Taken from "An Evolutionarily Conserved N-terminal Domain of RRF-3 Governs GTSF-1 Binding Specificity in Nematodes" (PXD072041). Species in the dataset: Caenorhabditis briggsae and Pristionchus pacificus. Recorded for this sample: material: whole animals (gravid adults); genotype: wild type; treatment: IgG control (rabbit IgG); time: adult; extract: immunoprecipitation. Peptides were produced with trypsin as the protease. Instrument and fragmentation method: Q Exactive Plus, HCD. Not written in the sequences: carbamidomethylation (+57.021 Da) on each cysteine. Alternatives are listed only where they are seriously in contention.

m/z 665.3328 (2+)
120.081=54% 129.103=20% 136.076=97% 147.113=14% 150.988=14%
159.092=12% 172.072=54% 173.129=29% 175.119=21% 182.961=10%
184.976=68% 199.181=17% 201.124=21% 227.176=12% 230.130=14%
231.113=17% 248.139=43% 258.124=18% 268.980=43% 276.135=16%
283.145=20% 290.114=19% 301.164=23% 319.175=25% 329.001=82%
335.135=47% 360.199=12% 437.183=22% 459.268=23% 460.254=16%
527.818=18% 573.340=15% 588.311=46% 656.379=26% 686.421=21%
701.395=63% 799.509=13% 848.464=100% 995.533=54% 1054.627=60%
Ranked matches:
* GNYFFIEVNAR, very strong
Calculated monoisotopic mass: 1328.6513 Da; Precursor error: -0.2 ppm; Cleavages seen: 8 of 10; Source protein: pyruvate carboxylase (WBGene00118450, A0A2A6BWF1); Protein's organism: Pristionchus pacificus; Measured neutral mass: 1328.651 Da; Residues the ladder does not order: G1-N2, N9-A10
Annotation: 848.464: y7; 136.076: immonium Y; 701.395: y6; 120.081: immonium F; 172.072: b2; 995.533: y8; 335.135: b3; 588.311: y5; 459.268: y4; 175.119: y1; 360.199: y3